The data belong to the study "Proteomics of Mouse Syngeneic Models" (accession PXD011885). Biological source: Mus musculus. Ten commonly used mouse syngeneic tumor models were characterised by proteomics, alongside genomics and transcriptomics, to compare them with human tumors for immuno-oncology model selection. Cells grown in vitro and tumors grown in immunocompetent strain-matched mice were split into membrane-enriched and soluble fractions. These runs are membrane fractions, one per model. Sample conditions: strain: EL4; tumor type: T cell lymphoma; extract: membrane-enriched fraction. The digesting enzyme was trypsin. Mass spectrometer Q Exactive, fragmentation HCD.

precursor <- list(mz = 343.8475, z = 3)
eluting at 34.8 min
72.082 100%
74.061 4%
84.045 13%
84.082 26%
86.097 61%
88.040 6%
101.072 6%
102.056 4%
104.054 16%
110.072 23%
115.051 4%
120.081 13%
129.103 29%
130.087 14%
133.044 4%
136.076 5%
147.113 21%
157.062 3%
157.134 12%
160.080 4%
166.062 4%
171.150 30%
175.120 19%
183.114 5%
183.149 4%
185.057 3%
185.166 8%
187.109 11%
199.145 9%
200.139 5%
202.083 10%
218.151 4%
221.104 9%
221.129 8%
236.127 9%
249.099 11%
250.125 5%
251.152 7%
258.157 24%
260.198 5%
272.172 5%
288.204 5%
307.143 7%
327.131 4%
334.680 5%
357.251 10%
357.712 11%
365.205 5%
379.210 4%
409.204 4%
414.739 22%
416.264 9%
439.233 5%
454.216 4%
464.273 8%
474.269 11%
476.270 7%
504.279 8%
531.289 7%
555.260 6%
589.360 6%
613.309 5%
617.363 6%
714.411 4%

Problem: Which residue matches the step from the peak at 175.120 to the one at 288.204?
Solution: The gap comes to 113.084. The residue that fits is leucine or isoleucine (L/I), residue mass 113.084.

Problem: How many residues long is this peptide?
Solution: Residues: 9.

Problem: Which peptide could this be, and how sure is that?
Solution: [Gln->pyro-Glu]-QHIHDGALR
Confidence: very high, 99%
Also possible: none

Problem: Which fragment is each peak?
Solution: 84.045: a1; 86.097: immonium L/I; 88.040: immonium D; 101.072: immonium Q; 110.072: immonium H; 175.120: y1; 221.104: a2; 249.099: b2; 250.125: b4++; 288.204: y2; 334.680: y6++; 416.264: y4; 531.289: y5

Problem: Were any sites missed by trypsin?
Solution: No.

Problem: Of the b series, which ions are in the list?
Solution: b2 and b4.